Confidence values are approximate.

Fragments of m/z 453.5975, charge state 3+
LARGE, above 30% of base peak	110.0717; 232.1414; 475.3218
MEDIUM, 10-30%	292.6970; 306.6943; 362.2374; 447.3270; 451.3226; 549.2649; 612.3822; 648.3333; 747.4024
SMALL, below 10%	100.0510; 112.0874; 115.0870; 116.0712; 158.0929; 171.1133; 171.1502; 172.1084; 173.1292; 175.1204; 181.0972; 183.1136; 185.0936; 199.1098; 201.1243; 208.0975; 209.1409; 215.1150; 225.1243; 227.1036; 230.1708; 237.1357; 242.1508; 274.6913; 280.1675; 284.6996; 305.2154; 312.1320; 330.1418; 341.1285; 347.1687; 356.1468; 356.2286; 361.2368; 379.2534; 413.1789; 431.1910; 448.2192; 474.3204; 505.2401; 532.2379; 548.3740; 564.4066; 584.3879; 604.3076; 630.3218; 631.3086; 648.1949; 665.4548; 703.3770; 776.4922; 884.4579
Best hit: (+304.21)-GLHVVTTDGR
Estimated confidence: very high, 99%
Lower-ranked matches: -
Formula: C52[13C]7H100N16[15N]2O18
Theoretical neutral mass: 1357.7639 Da
Error: +5.0 ppm
Matched intensity: 80%
Bond coverage: 9 of 9
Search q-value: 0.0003
Fragment assignments:
m/z 175.1204: y(1)
m/z 232.1414: y(2)
m/z 347.1687: y(3)
m/z 448.2192: y(4)
m/z 549.2649: y(5)
m/z 648.3333: y(6)
m/z 747.4024: y(7)
m/z 884.4579: y(8)
m/z 362.2374: b(1)
m/z 475.3218: b(2)
m/z 612.3822: b(3)
m/z 306.6943: b(3)++
m/z 356.2286: b(4)++
m/z 158.0929: y(1)-NH3
m/z 215.1150: y(2)-NH3
m/z 330.1418: y(3)-NH3
m/z 431.1910: y(4)-NH3
m/z 532.2379: y(5)-NH3
m/z 630.3218: y(6)-H2O
m/z 631.3086: y(6)-NH3
m/z 447.3270: a(2)
m/z 584.3879: a(3)
m/z 173.1292: internal-VT-CO
m/z 183.1136: internal-VT-H2O
m/z 201.1243: internal-VT
m/z 209.1409: internal-HV-CO
m/z 237.1357: internal-HV
m/z 110.0717: imm H
m/z 112.0874: imm R-NH3
m/z 305.2154: tag ion

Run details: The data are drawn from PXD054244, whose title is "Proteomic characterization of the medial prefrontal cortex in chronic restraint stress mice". The sample is from Mus musculus. Experimental condition: material: medial prefrontal cortex. The digest was prepared with trypsin. Instrument used: Orbitrap Fusion Lumos.